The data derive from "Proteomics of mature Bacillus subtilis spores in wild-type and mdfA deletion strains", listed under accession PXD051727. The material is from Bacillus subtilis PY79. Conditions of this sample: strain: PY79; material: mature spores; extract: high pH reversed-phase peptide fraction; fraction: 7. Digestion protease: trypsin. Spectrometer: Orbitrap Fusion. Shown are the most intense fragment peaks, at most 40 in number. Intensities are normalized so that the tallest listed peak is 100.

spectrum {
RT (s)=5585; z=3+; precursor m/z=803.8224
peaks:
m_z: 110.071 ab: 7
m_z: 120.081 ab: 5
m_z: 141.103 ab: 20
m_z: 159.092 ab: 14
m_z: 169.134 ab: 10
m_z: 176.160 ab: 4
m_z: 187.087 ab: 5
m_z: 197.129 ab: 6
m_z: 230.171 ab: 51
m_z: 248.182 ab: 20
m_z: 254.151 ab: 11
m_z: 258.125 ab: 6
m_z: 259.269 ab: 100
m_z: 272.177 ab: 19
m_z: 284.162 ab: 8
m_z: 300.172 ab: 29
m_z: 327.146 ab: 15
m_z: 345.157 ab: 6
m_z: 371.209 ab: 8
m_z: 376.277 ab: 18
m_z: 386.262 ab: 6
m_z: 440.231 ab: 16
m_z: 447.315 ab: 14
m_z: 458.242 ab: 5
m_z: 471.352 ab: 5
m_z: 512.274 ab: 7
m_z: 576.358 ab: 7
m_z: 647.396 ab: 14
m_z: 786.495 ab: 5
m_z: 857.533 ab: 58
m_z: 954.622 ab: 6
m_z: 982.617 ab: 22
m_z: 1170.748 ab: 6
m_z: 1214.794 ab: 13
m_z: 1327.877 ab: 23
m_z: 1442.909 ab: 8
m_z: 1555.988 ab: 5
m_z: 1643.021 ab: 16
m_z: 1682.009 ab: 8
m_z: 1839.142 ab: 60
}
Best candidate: IWASIPVSIDLK[TMT6plex]PIAEAK[TMT6plex] (prob. 0.99)
Elemental formula: C108[13C]8H191N23[15N]2O29; Monoisotopic mass: 2408.4449 Da; Precursor mass error: +0.2 ppm; Explained intensity: 66%; Protein: Alanine--tRNA ligase (alaS, O34526); Location: 622-639; Species: Bacillus subtilis; Observed mass: 2408.445 Da; Order not shown by the fragments: I1-W2, P6-V7, P13-I14
Ion assignments:
159.092: imm. W
169.134: internal PV-28
197.129: internal PV
230.171: intact tag
258.125: internal WA
272.177: a2
284.162: internal PVS
300.172: b2
327.146: internal WAS-18
345.157: internal WAS
371.209: b3
376.277: y1
440.231: b4-18
447.315: y2
458.242: b4
471.352: internal LK[TMT6plex]
512.274: internal PVSID
576.358: y3
647.396: y4
857.533: y6
1214.794: y7
1327.877: y8
1442.909: y9
1555.988: y10
1643.021: y11
1839.142: y13